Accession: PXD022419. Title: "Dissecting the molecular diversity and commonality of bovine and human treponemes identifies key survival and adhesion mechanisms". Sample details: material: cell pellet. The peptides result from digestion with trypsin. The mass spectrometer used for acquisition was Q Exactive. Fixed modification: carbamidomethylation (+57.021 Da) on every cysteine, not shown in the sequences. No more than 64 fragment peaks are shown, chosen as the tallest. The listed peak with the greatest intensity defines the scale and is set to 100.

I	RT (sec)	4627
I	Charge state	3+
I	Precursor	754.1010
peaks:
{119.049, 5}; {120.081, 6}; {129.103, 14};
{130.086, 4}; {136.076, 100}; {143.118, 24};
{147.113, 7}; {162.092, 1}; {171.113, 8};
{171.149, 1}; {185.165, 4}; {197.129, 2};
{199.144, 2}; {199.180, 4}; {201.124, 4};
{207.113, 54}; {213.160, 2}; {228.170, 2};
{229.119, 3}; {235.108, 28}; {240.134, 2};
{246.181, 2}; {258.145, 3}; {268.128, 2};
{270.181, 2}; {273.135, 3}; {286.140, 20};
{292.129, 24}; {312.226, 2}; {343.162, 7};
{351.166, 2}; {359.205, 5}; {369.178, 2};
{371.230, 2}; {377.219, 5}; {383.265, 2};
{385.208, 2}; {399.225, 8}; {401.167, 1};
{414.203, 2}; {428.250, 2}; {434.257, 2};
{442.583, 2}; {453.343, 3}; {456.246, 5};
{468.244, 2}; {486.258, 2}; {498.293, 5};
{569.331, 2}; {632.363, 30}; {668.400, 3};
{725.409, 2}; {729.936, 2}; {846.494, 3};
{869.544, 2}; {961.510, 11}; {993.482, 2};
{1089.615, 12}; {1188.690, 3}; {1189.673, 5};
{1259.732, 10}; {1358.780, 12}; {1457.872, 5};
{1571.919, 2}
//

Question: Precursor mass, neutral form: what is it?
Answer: The expression (m/z − 1.00728) × 3 evaluates to 2259.281 Da.

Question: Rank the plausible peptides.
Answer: YAGIGDIIVVAVKDTLPTSTVK, almost certain, 99%

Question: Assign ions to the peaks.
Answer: [(147.113, "y1 +K"), (246.181, "y2 +V"), (434.257, "y4 +ST"), (632.363, "y6 +PT"), (846.494, "y8 +TL"), (961.510, "y9 +D"), (1089.615, "y10 +K"), (1188.690, "y11 +V"), (1259.732, "y12 +A"), (1358.780, "y13 +V"), (1457.872, "y14 +V"), (235.108, "b2 +YA"), (292.129, "b3 +G"), (129.103, "y1-H2O"), (130.086, "y1-NH3"), (228.170, "y2-H2O"), (207.113, "a2"), (143.118, "internal-GI-CO"), (171.113, "internal-GI"), (171.149, "internal-VV-CO"), (185.165, "internal-IV-CO"), (199.144, "internal-VV"), (201.124, "internal-TV"), (213.160, "internal-IV"), (229.119, "internal-DI"), (270.181, "internal-VVA"), (286.140, "internal-IGD"), (312.226, "internal-IVV"), (343.162, "internal-GIGD"), (383.265, "internal-IVVA"), (399.225, "internal-IGDI"), (486.258, "internal-PTSTV"), (136.076, "immonium Y")]

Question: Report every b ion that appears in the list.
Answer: b2 and b3.

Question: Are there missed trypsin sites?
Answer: Missed cleavage count: 1; located after K13.